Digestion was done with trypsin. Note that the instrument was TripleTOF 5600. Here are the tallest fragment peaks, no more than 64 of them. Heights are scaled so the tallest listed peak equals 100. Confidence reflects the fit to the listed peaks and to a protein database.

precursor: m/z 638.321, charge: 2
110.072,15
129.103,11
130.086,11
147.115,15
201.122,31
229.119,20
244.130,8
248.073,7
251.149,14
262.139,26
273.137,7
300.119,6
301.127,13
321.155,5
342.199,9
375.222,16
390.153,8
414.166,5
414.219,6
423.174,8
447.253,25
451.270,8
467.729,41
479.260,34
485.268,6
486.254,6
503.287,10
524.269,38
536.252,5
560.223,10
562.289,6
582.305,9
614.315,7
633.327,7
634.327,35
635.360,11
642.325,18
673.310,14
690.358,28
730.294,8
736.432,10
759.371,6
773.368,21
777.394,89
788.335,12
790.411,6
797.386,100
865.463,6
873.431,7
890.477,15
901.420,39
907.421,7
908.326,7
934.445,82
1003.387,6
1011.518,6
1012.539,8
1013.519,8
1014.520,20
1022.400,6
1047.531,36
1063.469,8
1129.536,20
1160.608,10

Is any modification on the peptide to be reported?
The answer is no.

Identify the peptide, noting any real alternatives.
DILHYMQIDK (prob. 0.99)

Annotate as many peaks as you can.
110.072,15 [Imm-H]
129.103,11 [y1-H2O]
130.086,11 [y1-NH3]
147.115,15 [y1]
201.122,31 [a2]
229.119,20 [b2]
244.130,8 [y2-H2O]
248.073,7 [?]
251.149,14 [internal LH]
262.139,26 [y2]
273.137,7 [?]
300.119,6 [?]
301.127,13 [?]
321.155,5 [?]
342.199,9 [b3]
375.222,16 [y3]
390.153,8 [?]
414.166,5 [?]
414.219,6 [?]
423.174,8 [internal YMQ]
447.253,25 [?]
451.270,8 [a4]
467.729,41 [y7++]
479.260,34 [b4]
485.268,6 [y4-H2O]
486.254,6 [y4-NH3]
503.287,10 [y4]
524.269,38 [y8++]
536.252,5 [internal YMQI]
560.223,10 [?]
562.289,6 [?]
582.305,9 [?]
614.315,7 [?]
633.327,7 [?]
634.327,35 [y5]
635.360,11 [?]
642.325,18 [b5]
673.310,14 [?]
690.358,28 [?]
730.294,8 [?]
736.432,10 [?]
759.371,6 [?]
773.368,21 [b6]
777.394,89 [?]
788.335,12 [?]
790.411,6 [?]
797.386,100 [y6]
865.463,6 [?]
873.431,7 [a7]
890.477,15 [?]
901.420,39 [b7]
907.421,7 [?]
908.326,7 [?]
934.445,82 [y7]
1003.387,6 [?]
1011.518,6 [?]
1012.539,8 [?]
1013.519,8 [?]
1014.520,20 [b8]
1022.400,6 [?]
1047.531,36 [y8]
1063.469,8 [?]
1129.536,20 [b9]
1160.608,10 [y9]

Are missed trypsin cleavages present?
It has none.